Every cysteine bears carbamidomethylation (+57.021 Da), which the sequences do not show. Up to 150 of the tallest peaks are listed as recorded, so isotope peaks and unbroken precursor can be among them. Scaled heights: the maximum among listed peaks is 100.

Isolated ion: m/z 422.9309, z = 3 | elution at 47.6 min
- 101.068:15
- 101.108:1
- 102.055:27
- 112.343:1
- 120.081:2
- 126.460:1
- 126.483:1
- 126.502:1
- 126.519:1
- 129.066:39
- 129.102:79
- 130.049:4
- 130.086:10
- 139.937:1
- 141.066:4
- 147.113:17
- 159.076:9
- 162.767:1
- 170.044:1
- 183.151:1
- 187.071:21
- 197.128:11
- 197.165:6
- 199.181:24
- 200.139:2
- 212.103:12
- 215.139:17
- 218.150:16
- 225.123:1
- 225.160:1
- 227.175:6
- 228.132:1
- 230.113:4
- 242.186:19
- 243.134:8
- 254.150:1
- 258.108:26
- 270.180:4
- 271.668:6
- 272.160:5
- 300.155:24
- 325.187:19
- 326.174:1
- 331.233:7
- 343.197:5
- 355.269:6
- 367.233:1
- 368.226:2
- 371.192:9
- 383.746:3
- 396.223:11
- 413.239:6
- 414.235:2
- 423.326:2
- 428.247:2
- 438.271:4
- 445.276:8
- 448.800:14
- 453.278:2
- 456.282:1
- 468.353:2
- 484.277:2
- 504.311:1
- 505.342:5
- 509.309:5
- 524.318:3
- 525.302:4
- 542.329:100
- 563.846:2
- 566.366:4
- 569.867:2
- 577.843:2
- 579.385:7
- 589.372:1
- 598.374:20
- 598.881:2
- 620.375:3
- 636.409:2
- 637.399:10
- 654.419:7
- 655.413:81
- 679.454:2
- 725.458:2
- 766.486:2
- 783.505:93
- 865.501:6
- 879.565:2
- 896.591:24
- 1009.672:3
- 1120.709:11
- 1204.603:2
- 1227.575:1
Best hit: AGEIIKLPNLAK (99%)
Theoretical neutral mass: 1265.7707 Da
Precursor mass error: +0.1 ppm
Explained intensity: 87%
Protein match: Lincomycin-condensing protein lmbA (SMACR_04456, A0A8S8ZUP2)
Protein's organism: Sordaria macrospora
Observed mass: 1265.771 Da
Peak annotations:
ion	m/z
K immonium	101.108
E immonium	102.055
b2	129.066
y1-H2O	129.102
y1-NH3	130.086
y1	147.113
int. GE-CO	159.076
int. GE	187.071
int. II-CO	199.181
y2-H2O	200.139
int. PN	212.103
int. EI-CO	215.139
y2	218.150
int. EI-H2O	225.123
int. II	227.175
int. NL	228.132
a3	230.113
int. IK	242.186
int. EI	243.134
b3	258.108
y5++	271.668
int. GEI	300.155
int. LPN	325.187
y3	331.233
a4	343.197
int. IIK	355.269
b4	371.192
y7-NH3++	383.746
int. PNLA	396.223
int. GEII	413.239
y4-NH3	428.247
int. LPNL	438.271
y4	445.276
y8++	448.800
int. KLPN	453.278
a5	456.282
int. IIKL	468.353
b5	484.277
y9++	505.342
y5-NH3	525.302
y5	542.329
y10++	569.867
y11-H2O++	589.372
y11++	598.374
y11++ isotope	598.881
y6	655.413
b7	725.458
y7-NH3	766.486
y7	783.505
y8-NH3	879.565
y8	896.591
y9	1009.672
y10-H2O	1120.709

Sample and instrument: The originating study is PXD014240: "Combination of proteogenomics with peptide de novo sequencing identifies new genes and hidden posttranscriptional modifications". The sample analysed here came from Sordaria macrospora. Recorded for this sample: strain: R19027 (wild type); genotype: wild type; genome: PRJNA391581; material: mycelium; time: 7 days; medium: BMM liquid medium; method: trypsin digestion, pH 8. The proteins underwent trypsin digestion.